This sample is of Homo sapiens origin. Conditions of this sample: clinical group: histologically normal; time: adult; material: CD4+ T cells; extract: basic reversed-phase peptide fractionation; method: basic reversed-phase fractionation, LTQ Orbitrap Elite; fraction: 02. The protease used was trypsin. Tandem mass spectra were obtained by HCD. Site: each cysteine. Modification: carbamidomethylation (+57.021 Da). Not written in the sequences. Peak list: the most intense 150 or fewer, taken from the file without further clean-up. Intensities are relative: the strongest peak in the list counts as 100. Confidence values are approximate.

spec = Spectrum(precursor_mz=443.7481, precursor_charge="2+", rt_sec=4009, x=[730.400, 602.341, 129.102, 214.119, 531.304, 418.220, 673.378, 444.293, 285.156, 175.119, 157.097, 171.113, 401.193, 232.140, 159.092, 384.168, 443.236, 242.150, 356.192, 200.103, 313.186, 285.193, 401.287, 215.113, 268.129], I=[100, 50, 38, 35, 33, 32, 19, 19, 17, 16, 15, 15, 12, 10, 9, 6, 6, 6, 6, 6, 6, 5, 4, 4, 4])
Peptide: [Carbamyl]-LGAALWGR
Chance of being right: 99%
Not ruled out: none in contention
PTMs: carbamylation on the N-terminus; Monoisotopic mass: 885.4821 Da; Share of listed intensity explained: 86%; Protein match: Protein tyrosine phosphatase receptor type C-associated protein (PTPRCAP, Q14761); Protein positions: 70-77; Species: Homo sapiens; Observed mass: 885.482 Da; Order not shown by the fragments: none
Assigned peaks: a1 129.102 | b1 157.097 | imm. W 159.092 | y1 175.119 | internal-GAA 200.103 | b2 214.119 | y2-NH3 215.113 | y2 232.140 | b3 285.156 | internal-GAAL 313.186 | b4 356.192 | y3-NH3 401.193 | y3 418.220 | y4 531.304 | y5 602.341 | y6 673.378 | y7 730.400